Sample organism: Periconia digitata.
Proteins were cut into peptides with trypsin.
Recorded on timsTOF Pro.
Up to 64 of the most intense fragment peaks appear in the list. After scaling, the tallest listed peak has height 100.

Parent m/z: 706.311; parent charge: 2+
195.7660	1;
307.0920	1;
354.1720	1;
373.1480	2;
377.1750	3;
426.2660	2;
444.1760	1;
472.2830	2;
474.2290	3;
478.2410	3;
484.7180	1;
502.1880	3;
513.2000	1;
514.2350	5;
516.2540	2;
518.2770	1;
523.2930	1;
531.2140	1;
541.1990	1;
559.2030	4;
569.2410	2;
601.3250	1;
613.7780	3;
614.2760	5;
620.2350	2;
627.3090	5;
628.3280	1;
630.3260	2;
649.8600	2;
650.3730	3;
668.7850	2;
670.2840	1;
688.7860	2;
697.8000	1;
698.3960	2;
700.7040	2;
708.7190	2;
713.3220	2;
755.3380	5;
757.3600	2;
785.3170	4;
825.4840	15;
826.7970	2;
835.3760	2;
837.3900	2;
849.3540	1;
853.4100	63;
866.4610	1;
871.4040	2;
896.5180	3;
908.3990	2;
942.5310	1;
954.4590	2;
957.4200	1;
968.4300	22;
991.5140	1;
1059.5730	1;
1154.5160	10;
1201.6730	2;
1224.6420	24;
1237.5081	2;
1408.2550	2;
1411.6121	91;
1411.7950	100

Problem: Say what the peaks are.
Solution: 373.15 = internal AWD, 377.18 = y3, 444.18 = b4, 484.72 = y8 2+, 502.19 = internal EAWD, 514.24 = y4, 531.21 = a5, 541.20 = b5-H2O, 559.20 = b5, 569.24 = y9-NH3 2+, 627.31 = y5, 668.79 = y11-H2O 2+, 697.80 = parent-NH3 2+, 785.32 = b7, 853.41 = y7, 968.43 = y8, 1154.52 = y9, 1237.51 = b11, 1411.61 = parent

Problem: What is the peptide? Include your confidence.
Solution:
1. GEAWDPEIHSDR - almost certain